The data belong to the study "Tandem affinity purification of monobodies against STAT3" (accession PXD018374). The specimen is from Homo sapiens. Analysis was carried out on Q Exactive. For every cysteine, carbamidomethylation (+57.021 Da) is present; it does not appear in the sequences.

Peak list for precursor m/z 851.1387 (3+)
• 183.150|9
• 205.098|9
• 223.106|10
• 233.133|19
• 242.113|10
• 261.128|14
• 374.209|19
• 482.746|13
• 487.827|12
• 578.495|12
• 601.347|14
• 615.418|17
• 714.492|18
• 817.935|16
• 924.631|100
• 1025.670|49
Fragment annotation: none made
Best match: unassigned
Measured neutral mass: 2550.394 Da